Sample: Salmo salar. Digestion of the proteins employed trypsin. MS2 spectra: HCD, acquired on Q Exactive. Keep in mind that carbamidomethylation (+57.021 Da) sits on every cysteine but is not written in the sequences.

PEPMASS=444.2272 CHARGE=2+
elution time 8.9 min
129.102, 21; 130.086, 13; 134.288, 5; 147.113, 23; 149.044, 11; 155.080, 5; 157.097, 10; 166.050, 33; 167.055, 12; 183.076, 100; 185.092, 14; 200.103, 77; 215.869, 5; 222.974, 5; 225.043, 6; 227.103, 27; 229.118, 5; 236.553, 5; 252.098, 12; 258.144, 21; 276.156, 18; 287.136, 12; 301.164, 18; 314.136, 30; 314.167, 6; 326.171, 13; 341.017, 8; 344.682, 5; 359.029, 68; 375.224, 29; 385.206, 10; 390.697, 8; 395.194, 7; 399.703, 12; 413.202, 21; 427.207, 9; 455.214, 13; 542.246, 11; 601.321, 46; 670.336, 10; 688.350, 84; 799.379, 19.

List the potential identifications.
AQSPEVEK
Confidence: high

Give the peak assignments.
147.11 y_1, 276.16 y_2, 375.22 y_3, 601.32 y_5, 301.16 y_5++, 688.35 y_6, 344.68 y_6++, 200.10 b_2, 287.14 b_3, 129.10 y_1-H2O, 130.09 y_1-NH3, 258.14 y_2-H2O, 670.34 y_6-H2O, 799.38 y_7-NH3, 399.70 y_7-H2O++, 183.08 b_2-NH3, 157.10 internal-SP-CO, 185.09 internal-SP, 227.10 internal-PE, 229.12 internal-EV, 314.14 internal-SPE, 326.17 internal-PEV, 413.20 internal-SPEV, 455.21 internal-PEVE

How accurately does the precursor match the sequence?
The theoretical value, m/z 444.2271, yields a relative error of +0.3 ppm.

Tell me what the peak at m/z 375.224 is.
m/z 375.224 represents y_3, namely the last 3 residues (VEK), charge 1+.